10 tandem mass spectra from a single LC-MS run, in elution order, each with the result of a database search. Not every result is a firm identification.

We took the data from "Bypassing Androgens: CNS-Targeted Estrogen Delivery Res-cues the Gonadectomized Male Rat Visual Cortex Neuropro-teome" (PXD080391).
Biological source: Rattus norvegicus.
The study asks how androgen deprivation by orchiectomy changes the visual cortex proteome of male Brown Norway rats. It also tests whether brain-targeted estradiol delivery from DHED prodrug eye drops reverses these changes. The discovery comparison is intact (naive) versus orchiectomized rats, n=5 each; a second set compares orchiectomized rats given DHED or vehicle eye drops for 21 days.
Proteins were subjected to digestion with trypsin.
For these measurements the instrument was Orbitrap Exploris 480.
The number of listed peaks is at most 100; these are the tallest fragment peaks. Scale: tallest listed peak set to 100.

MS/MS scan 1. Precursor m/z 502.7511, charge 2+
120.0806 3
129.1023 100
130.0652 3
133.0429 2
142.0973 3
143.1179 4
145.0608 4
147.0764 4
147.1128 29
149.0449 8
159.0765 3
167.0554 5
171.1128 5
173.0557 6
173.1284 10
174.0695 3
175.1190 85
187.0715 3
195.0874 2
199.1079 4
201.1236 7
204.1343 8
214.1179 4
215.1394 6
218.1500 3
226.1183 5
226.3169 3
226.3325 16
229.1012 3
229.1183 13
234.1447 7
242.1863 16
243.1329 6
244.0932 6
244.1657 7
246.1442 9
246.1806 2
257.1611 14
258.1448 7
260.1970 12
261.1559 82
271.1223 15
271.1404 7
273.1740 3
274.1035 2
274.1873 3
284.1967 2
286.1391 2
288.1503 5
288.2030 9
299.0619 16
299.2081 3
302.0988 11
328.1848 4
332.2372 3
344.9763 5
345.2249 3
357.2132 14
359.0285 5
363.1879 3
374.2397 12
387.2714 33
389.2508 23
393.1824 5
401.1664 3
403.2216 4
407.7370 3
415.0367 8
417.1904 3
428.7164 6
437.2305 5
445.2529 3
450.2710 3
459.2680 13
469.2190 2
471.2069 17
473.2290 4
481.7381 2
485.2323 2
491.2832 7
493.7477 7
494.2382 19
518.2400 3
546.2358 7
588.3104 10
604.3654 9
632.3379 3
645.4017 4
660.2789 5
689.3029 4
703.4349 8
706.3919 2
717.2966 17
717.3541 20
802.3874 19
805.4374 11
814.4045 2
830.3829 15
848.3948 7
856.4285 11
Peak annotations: 175.1190 = y(1), 271.1223 = b(2)-NH3, 288.1503 = b(2), 288.2030 = y(2), 345.2249 = y(3), 417.1904 = b(3), 428.7164 = y(7)-NH3²⁺, 437.2305 = y(7)²⁺, 459.2680 = y(4), 493.7477 = precursor-H2O²⁺, 494.2382 = precursor-NH3²⁺, 518.2400 = a(4), 546.2358 = b(4), 588.3104 = y(5), 660.2789 = b(5), 689.3029 = a(6), 717.2966 = b(6), 717.3541 = y(6), 802.3874 = a(7), 830.3829 = b(7), 856.4285 = y(7)-NH3
Likeliest peptide: MREENGLR
Posterior probability: 99%
Other candidates: -

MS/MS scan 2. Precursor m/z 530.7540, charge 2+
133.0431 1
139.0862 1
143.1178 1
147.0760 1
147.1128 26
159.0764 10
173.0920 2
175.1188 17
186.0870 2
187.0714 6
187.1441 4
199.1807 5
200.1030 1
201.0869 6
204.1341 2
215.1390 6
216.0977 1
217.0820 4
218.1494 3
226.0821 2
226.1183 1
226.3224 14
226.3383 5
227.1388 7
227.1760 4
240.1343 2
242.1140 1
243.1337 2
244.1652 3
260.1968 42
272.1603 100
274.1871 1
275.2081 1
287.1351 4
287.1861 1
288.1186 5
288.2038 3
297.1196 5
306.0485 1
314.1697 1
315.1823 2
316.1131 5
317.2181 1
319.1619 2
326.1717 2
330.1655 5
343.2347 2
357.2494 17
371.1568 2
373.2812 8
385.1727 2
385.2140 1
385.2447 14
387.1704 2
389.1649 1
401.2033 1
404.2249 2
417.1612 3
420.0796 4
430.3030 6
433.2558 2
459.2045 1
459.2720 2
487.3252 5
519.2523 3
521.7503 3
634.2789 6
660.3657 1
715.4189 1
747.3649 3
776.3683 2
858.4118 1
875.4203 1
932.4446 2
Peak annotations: 175.1188 = y(1), 186.0870 = b(2), 297.1196 = b(3)-NH3, 404.2249 = y(3), 519.2523 = y(4), 521.7503 = precursor-H2O²⁺, 634.2789 = y(5), 747.3649 = y(6), 875.4203 = y(7), 932.4446 = y(8)
Likeliest peptide: QGQIDN(deam)QTR
Posterior probability: 85%
Other candidates: -

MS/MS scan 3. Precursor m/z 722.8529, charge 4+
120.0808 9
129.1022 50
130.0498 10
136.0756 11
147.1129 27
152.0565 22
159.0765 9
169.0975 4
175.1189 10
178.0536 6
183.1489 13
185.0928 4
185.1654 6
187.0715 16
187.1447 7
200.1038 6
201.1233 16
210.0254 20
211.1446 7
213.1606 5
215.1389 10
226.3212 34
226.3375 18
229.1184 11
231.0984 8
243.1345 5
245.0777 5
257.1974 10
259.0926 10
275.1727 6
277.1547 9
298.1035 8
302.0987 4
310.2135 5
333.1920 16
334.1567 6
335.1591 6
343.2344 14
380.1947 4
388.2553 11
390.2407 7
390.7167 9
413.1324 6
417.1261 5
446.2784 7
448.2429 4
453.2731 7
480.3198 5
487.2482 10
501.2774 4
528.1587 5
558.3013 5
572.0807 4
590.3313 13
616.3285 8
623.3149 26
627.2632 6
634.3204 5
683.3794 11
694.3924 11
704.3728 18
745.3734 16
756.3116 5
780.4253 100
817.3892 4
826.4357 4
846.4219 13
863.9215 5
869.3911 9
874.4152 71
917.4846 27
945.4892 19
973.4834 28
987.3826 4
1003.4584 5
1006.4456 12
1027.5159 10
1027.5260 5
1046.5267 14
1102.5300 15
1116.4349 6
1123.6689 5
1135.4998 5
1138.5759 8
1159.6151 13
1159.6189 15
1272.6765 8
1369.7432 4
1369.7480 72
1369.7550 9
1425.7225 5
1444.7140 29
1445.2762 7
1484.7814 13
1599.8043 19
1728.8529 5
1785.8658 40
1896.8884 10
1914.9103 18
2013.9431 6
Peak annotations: 129.1022 = b(2)²⁺, 147.1129 = y(1), 159.0765 = int(EG-CO), 183.1489 = int(PI-CO), 187.0715 = int(EG), 201.1233 = int(EV-CO), 211.1446 = int(PI), 215.1389 = int(LE-CO), 229.1184 = int(EV), 231.0984 = int(TE), 243.1345 = int(LE), 245.0777 = int(ED), 257.1974 = b(2), 259.0926 = int(EE), 302.0987 = int(GED), 343.2344 = y(3), 380.1947 = int(LEH), 390.7167 = y(7)²⁺, 417.1261 = int(GEDD), 453.2731 = int(PILE), 487.2482 = b(8)²⁺, 590.3313 = int(PILEH), 616.3285 = b(5), 634.3204 = int(PPENPV), 683.3794 = y(6), 745.3734 = b(6), 780.4253 = y(7), 846.4219 = a(7), 874.4152 = b(7), 917.4846 = y(8), 945.4892 = a(8), 973.4834 = b(8), 1046.5267 = y(9), 1102.5300 = b(9), 1159.6151 = y(10), 1369.7480 = y(12), 1484.7814 = y(13), 1599.8043 = y(14), 1728.8529 = y(15), 1785.8658 = y(16), 1896.8884 = y(17)-H2O, 1914.9103 = y(17)
Likeliest peptide: KKTEEEEVEGEDDPILEHPPENPVK at M+1
Posterior probability: 99%
Other candidates: -

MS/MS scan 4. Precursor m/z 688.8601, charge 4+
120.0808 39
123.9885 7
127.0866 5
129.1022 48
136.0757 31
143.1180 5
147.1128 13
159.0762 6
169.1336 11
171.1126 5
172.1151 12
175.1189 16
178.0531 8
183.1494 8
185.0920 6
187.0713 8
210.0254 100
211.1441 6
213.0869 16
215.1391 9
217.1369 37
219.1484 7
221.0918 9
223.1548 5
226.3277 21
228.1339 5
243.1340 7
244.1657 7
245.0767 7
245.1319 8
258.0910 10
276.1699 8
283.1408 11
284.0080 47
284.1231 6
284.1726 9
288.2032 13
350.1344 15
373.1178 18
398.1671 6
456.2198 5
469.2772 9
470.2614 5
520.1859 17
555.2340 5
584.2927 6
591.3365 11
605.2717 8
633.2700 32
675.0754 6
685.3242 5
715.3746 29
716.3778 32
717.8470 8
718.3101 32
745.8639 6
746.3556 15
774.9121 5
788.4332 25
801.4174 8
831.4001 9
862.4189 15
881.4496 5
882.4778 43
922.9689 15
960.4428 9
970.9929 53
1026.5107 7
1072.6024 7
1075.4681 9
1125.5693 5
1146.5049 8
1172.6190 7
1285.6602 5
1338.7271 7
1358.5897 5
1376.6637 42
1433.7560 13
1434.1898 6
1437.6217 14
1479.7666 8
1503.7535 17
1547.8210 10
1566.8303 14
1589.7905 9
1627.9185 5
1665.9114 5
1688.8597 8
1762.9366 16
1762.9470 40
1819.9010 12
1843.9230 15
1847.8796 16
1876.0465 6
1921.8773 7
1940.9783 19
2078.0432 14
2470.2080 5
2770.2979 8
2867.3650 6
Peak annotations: 120.0808 = Imm-F, 129.1022 = y(1)-H2O, 147.1128 = y(1), 217.1369 = a(2), 245.1319 = b(2), 284.1726 = y(2), 591.3365 = y(5), 774.9121 = y(13)-H2O²⁺, 1072.6024 = y(9), 1566.8303 = y(13), 1762.9470 = y(15), 1876.0465 = y(16)
Likeliest peptide: MIPC(cam)DFLIPVQTQHPIRN(deam)GLHHK
Posterior probability: 85%
Other candidates: -

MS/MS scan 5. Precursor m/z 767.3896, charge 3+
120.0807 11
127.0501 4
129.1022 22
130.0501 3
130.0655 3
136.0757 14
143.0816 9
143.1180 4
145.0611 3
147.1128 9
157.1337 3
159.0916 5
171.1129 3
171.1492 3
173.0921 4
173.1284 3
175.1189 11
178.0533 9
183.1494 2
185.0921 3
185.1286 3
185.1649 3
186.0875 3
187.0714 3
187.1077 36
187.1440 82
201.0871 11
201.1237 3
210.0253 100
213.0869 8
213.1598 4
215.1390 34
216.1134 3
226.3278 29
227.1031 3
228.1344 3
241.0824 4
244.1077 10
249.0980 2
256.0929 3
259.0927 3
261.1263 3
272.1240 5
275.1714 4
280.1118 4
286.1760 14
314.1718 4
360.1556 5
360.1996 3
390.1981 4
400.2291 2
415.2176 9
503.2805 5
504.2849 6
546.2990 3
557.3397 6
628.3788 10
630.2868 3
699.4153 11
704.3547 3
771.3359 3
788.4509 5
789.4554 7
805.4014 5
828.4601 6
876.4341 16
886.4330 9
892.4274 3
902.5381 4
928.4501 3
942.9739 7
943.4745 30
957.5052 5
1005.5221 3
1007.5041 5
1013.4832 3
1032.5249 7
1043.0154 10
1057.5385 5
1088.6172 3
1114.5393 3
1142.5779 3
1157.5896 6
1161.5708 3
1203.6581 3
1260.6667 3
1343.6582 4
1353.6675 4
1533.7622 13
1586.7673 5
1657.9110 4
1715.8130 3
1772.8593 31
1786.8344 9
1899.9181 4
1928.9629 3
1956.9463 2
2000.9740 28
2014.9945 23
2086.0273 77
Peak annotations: 187.1077 = y(2), 187.1440 = a(2), 215.1390 = b(2), 272.1240 = int(EAA), 286.1760 = b(3), 314.1718 = int(LAE), 400.2291 = int(AATR), 415.2176 = b(4), 557.3397 = y(5), 628.3788 = y(6), 699.4153 = y(7), 828.4601 = y(8), 886.4330 = y(17)²⁺, 942.9739 = y(18)²⁺, 943.4745 = y(18)²⁺ M+1, 957.5052 = y(9), 1007.5041 = y(19)²⁺, 1043.0154 = y(20)²⁺, 1142.5779 = b(11), 1157.5896 = y(11), 1343.6582 = y(13), 1586.7673 = y(15)
Likeliest peptide: TLAEINASRADAEEEAATRIPA at M+1
Posterior probability: 99%
Other candidates: -

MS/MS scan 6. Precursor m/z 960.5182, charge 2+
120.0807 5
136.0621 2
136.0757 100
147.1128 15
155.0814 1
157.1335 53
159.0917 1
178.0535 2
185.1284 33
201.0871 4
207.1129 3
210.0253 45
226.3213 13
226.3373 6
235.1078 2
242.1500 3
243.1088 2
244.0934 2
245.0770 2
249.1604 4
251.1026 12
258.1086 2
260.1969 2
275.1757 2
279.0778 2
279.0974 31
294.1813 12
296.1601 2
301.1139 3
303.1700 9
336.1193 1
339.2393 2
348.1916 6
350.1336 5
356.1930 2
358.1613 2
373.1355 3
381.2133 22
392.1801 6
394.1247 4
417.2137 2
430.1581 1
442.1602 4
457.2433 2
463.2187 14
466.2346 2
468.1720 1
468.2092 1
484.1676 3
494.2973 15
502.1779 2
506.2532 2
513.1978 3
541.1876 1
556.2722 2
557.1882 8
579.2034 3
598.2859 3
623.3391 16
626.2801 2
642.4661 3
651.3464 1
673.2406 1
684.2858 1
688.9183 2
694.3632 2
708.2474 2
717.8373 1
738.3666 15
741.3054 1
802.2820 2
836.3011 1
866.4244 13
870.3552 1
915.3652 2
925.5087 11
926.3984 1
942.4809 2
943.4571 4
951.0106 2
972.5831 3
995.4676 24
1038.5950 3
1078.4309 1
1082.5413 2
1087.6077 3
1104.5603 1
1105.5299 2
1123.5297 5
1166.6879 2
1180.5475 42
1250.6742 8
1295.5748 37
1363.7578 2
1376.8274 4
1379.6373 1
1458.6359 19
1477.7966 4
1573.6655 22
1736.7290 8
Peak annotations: 136.0757 = Imm-Y, 147.1128 = y(1), 201.0871 = b(2), 260.1969 = y(2), 296.1601 = b(3)-H2O, 556.2722 = b(5), 642.4661 = y(5), 651.3464 = b(6)-H2O, 951.0106 = precursor-H2O²⁺, 972.5831 = y(8), 1087.6077 = y(9), 1250.6742 = y(10), 1363.7578 = y(11), 1477.7966 = y(12)
Likeliest peptide: EALQNIYDQSDRLLIK at M+1
Posterior probability: 75%
Other candidates: -

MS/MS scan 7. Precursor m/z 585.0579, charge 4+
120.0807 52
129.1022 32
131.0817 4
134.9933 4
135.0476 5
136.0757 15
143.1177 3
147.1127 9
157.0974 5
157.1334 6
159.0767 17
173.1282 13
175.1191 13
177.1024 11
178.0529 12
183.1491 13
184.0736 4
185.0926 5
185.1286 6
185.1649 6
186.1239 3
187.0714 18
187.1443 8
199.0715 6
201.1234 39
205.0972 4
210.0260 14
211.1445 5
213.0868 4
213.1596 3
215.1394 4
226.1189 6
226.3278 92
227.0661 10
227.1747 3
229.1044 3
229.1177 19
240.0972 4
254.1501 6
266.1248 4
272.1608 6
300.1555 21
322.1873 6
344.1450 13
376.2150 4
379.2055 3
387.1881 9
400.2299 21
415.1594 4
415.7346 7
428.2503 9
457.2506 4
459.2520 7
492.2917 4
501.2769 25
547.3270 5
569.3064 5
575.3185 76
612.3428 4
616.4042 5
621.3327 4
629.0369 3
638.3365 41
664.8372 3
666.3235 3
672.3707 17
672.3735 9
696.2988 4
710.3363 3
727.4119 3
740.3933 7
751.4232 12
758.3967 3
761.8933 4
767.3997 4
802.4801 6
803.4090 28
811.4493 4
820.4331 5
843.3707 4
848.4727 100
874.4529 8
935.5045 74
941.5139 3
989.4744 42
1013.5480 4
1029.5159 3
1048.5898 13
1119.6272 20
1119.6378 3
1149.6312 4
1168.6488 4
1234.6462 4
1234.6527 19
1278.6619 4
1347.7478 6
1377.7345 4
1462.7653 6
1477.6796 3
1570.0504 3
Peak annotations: 120.0807 = Imm-F, 157.0974 = int(SP-CO), 157.1334 = int(AL-CO), 159.0767 = int(AD-CO), 173.1282 = int(LS-CO), 175.1191 = y(1), 183.1491 = int(PI-CO), 185.0926 = int(SP), 185.1286 = int(AL), 186.1239 = b(2), 187.0714 = int(AD), 201.1234 = int(LS), 211.1445 = int(PI), 226.1189 = int(PQ), 229.1177 = int(DL), 254.1501 = int(ALS-H2O), 272.1608 = int(ALS), 300.1555 = int(GIE), 344.1450 = int(DLD), 376.2150 = y(6)²⁺, 387.1881 = int(DALS), 400.2299 = y(3), 415.7346 = y(7)-H2O²⁺, 428.2503 = b(4), 459.2520 = y(8)-H2O²⁺, 501.2769 = y(4), 547.3270 = a(5), 575.3185 = b(5), 638.3365 = y(5), 672.3707 = b(6), 751.4232 = y(6), 758.3967 = y(14)-H2O²⁺, 767.3997 = y(14)²⁺, 803.4090 = b(7), 848.4727 = y(7), 874.4529 = b(8), 935.5045 = y(8), 989.4744 = b(9), 1048.5898 = y(9), 1119.6272 = y(10), 1234.6527 = y(11), 1347.7478 = y(12), 1462.7653 = y(13)
Likeliest peptide: KGIEFPMADLDALSPIHTPQR at M+1
Posterior probability: 99%
Other candidates: -

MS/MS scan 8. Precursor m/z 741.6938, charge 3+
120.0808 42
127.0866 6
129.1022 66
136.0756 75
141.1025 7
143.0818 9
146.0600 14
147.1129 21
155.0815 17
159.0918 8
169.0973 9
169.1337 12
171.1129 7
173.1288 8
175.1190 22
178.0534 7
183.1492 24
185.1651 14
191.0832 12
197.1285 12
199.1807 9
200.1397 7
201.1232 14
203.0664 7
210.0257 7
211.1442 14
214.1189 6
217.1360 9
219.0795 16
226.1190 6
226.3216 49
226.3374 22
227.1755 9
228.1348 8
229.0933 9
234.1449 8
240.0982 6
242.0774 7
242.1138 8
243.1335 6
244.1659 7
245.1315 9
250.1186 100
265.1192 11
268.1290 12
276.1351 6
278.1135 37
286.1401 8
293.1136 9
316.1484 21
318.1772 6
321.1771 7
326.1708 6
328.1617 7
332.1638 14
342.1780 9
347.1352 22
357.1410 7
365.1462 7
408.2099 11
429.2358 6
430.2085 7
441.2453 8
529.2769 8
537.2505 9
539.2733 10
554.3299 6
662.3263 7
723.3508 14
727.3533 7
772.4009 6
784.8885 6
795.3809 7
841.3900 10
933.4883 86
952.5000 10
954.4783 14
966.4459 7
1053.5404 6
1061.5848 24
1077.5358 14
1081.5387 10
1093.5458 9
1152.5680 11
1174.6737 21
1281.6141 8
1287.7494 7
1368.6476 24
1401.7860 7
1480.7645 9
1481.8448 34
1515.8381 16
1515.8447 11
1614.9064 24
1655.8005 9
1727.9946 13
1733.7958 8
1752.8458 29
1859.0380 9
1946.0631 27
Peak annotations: 120.0808 = Imm-F, 175.1190 = y(1), 203.0664 = b(2), 242.0774 = b(3)-H2O, 357.1410 = b(4), 784.8885 = y(13)²⁺, 952.5000 = y(7), 1081.5387 = y(8), 1152.5680 = y(9), 1281.6141 = y(10), 1368.6476 = y(11), 1655.8005 = y(14), 1752.8458 = y(15)
Likeliest peptide: DSGPLPSTVSEAEFEEIMKR at M+1
Posterior probability: 90%
Other candidates: -

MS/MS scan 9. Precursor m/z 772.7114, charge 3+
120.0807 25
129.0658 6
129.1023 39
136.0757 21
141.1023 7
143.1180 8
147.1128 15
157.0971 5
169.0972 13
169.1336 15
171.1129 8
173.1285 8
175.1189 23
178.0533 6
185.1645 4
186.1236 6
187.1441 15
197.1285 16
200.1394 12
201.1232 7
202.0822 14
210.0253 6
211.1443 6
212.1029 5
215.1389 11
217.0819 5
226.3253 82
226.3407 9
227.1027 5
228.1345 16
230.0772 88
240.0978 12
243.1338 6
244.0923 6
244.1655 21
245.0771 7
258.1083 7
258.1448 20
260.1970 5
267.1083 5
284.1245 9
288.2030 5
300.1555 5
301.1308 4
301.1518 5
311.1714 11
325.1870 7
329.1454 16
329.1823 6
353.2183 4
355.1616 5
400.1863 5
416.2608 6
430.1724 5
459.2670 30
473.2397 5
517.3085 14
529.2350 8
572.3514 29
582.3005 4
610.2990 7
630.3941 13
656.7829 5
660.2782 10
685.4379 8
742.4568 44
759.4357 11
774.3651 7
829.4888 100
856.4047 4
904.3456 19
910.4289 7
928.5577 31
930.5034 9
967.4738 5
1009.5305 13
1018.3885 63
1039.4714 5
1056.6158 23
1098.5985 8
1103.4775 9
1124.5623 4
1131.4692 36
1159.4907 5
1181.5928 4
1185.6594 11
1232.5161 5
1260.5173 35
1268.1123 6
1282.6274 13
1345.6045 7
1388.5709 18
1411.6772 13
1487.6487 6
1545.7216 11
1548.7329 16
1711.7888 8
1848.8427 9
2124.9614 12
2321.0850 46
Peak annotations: 175.1189 = y(1), 258.1448 = int(SGI), 288.2030 = y(2), 459.2670 = y(4), 529.2350 = b(4), 572.3514 = y(5), 660.2782 = b(5), 685.4379 = y(6), 742.4568 = y(7), 829.4888 = y(8), 904.3456 = b(7), 928.5577 = y(9), 1018.3885 = b(8), 1056.6158 = y(10), 1103.4775 = a(9), 1131.4692 = b(9), 1185.6594 = y(11), 1232.5161 = a(10), 1260.5173 = b(10), 1388.5709 = b(11), 1487.6487 = b(12)
Likeliest peptide: RENEMDENLEQVSGIIGNLR
Posterior probability: 99%
Other candidates: -

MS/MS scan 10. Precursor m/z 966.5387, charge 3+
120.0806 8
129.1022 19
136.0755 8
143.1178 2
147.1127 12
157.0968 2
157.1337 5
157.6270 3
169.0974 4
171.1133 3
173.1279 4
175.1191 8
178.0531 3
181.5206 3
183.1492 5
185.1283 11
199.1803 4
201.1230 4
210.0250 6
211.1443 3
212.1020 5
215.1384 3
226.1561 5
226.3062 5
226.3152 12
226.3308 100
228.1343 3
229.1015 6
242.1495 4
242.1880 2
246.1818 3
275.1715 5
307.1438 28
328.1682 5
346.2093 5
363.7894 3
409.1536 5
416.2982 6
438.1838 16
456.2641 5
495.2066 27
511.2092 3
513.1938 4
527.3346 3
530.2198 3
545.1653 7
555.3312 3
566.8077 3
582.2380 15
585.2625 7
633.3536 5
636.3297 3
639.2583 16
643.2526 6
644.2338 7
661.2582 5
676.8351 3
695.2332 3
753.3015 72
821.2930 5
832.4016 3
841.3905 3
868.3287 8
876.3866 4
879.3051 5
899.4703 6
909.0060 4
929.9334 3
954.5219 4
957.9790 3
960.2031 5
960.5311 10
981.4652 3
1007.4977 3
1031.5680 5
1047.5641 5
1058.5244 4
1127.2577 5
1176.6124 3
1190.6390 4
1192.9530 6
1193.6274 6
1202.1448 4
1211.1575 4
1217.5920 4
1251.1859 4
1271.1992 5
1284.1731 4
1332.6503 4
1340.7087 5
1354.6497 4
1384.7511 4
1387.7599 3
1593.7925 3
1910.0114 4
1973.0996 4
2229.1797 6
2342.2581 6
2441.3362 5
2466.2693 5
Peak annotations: 129.1022 = y(1)-H2O, 147.1127 = y(1), 226.1561 = b(2), 275.1715 = y(2), 346.2093 = y(3), 456.2641 = b(4), 527.3346 = a(5), 555.3312 = b(5), 633.3536 = y(6), 960.2031 = precursor-H2O³⁺, 960.5311 = precursor-NH3³⁺, 1047.5641 = b(21)²⁺, 1384.7511 = y(28)²⁺, 1910.0114 = b(19), 2229.1797 = y(23), 2342.2581 = y(24), 2441.3362 = y(25)
Likeliest peptide: KPMVVLGSSALQRDDGAAILAAVSSIAQK at M+1
Posterior probability: 90%
Other candidates: -